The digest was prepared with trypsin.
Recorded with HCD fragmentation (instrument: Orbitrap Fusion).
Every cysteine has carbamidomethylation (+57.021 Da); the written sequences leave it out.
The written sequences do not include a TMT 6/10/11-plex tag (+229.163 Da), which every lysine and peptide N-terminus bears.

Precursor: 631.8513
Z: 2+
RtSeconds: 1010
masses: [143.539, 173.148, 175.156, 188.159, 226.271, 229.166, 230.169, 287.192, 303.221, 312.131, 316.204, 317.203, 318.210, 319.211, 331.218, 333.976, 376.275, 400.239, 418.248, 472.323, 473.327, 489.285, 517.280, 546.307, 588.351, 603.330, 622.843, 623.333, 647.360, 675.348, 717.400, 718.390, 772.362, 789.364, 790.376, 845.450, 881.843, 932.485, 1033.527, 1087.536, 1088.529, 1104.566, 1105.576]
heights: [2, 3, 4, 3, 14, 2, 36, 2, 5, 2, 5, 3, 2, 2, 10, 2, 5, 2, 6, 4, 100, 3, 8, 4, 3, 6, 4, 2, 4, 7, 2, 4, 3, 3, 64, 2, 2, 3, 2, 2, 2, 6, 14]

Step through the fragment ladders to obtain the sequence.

In neutral form, the 2+ precursor at m/z 631.8513 has a mass of 1261.688 Da.

From a start of water plus a proton (19.018), the y ions read from the C-terminal end:
y1 376.275: +357.257 = K(+229.16)
y2 473.327: +97.052 = P
y3 588.351: +115.024 = D
y4 717.400: +129.049 = E
y5 845.450: +128.050 = Q
y6 932.485: +87.035 = S
Delta mass, final y ion to intact peptide (MH+): 330.21 = T with the terminal +229.16

In the b series, reading runs from the N-terminus and begins at a proton (1.007):
b1 331.218: +330.211 = T with the terminal +229.16
b2 418.248: +87.030 = S
b3 546.307: +128.059 = Q
b4 675.348: +129.041 = E
b5 790.376: +115.028 = D
MH+ - H2O - last b ion: 454.31 = a gap, perhaps K(+229.16) + P

Assigned peptide TSQEDPK, theoretical mass 1261.692 Da.

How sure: firm, 99%
Assignments: intact tag = 230.169, a1 = 303.221, b1 = 331.218, y1 = 376.275, b2-H2O = 400.239, b2 = 418.248, y2 = 473.327, b3 = 546.307, y3 = 588.351, parent-H2O^2 = 622.843, parent-NH3^2 = 623.333, b4 = 675.348, y4 = 717.400, b5-H2O = 772.362, b5 = 790.376, y5 = 845.450, y6 = 932.485